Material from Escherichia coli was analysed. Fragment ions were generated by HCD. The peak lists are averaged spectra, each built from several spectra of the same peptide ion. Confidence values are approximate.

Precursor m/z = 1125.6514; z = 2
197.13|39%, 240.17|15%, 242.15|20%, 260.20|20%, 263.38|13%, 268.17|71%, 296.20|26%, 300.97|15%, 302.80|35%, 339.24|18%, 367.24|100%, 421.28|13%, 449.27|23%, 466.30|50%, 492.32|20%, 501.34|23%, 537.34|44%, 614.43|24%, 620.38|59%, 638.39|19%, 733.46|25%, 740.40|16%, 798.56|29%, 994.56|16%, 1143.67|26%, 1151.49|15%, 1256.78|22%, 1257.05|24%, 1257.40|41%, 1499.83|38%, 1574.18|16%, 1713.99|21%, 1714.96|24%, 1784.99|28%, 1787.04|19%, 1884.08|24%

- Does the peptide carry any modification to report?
  Yes, it is modified: carbamidomethylation on the N-terminus.

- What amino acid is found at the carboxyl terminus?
  Lysine (K)

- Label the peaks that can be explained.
  260.20: y2 | 501.34: y4 | 614.43: y5 | 798.56: y7 | 1143.67: y10 | 1256.78: y11 | 1499.83: y13 | 1713.99: y15 | 1784.99: y16 | 1884.08: y17 | 268.17: b2 | 367.24: b3 | 466.30: b4 | 537.34: b5 | 638.39: b6 | 994.56: b9 | 620.38: b6-H2O | 733.46: b7-H2O | 240.17: a2 | 339.24: a3 | 197.13: internal PV | 242.15: internal IQ | 296.20: internal PVV

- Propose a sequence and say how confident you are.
  (+57.02)-LPVVATLNELSEEALIQILK
Confidence in the match: high

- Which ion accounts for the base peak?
  The m/z 367.24 peak is b3, meaning the first 3 residues (LPV), charge 1+.

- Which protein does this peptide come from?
  ATP-dependent Clp protease ATP-binding subunit ClpX (clpX, P0A6H1), residues 308 to 327.

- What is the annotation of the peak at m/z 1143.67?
  Assignment for m/z 1143.67: y10, i.e. the last 10 residues (SEEALIQILK), charge 1+.